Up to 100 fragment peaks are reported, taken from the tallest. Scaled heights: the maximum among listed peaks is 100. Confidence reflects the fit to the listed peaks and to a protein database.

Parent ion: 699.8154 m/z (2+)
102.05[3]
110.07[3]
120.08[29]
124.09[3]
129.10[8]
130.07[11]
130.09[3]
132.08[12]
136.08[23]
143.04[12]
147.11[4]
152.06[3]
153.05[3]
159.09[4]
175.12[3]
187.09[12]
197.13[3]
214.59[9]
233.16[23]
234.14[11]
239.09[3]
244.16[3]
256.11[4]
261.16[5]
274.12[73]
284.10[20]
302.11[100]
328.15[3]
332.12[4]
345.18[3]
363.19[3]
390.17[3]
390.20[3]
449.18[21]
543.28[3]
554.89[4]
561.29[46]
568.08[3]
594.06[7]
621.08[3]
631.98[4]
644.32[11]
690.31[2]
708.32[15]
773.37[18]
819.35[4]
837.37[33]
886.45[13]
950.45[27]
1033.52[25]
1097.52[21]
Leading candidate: DWFIEM(ox)PTESK - 99%
Modifications: oxidation on M6
Elemental formula: C63H91N13O21S
Explained intensity: 80%
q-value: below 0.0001
Protein: Microtubule-associated protein 2 (Map2, P20357)
Position in protein: 262-272
Species: Mus musculus
Observed mass: 1397.616 Da
Explained peaks: b2 (302.11) | a2 (274.12) | y5 (561.29) | y7 (837.37) | immonium F (120.08) | y8 (950.45) | y9-CH4SO (1033.52) | internal FI-CO (233.16) | y9 (1097.52) | b3 (449.18) | b2-H2O (284.10) | y7-CH4SO (773.37) | y6 (708.32) | y8-CH4SO (886.45) | y2 (234.14) | y6-CH4SO (644.32) | y1-H2O (129.10) | internal FI (261.16) | y1 (147.11) | immonium W (159.09) | y7-H2O (819.35) | internal PTE (328.15) | internal IEM(ox) (390.17) | y1-NH3 (130.09) | internal FIE (390.20) | y5-H2O (543.28) | y3-H2O (345.18) | y3 (363.19) | immonium E (102.05) | y6-H2O (690.31)

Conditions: Sample species: Mus musculus. Sample conditions: material: brain lysate; extract: RNA pulldown eluate (biotin elution). Protease for the digest: trypsin. Instrument used: Q Exactive HF.